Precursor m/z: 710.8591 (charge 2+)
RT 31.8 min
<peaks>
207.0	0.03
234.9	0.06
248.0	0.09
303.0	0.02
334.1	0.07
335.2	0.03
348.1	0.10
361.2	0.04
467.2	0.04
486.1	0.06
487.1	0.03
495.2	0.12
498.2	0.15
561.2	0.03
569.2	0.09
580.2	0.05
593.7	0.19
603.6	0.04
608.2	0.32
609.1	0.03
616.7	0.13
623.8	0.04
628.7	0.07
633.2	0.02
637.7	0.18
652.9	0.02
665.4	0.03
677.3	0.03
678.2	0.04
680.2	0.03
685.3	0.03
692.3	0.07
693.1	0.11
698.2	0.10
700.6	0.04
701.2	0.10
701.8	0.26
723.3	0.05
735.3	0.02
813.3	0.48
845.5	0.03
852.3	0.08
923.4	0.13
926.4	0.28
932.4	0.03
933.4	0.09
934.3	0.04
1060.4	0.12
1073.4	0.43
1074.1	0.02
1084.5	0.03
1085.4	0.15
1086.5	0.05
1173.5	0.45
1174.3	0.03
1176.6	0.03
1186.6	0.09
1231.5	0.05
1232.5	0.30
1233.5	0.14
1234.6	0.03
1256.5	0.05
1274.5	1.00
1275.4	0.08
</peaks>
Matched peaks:
mz,ion
248.0,y2+
361.2,y3+
498.2,y4+
569.2,y5+
698.2,y6+
813.3,y7+
926.4,y8+
1073.4,y9+
1186.6,y10+
593.7,y10++
234.9,b2+
348.1,b3+
495.2,b4+
608.2,b5+
723.3,b6+
852.3,b7+
923.4,b8+
1060.4,b9+
1173.5,b10+
1274.5,b11+
637.7,b11++
680.2,y6-H2O+
1256.5,b11-H2O+
207.0,a2+
467.2,a4+
580.2,a5+
701.8,parent-H2O++
609.1,b5+ 13C
1275.4,b11+ 13C
Call: AYIFIDEAHITQ 99%
Mods: none
Molecular formula: C66H97N15O20
Precursor error: +0.2 ppm
Share of listed intensity explained: 71%
Cleavages seen: 10 of 11
Source protein: Alpha-2-macroglobulin (A2M, P01023)
Taxon: Homo sapiens
Measured neutral mass: 1419.704 Da
Order taken from the database: A1-Y2

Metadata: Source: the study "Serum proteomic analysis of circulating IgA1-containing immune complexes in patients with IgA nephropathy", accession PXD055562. Sample: Homo sapiens. Peptides were produced with trypsin as the protease. Instrument for these spectra: LTQ Orbitrap Velos. Fragments were measured at unit resolution, so match them within 0.5 m/z.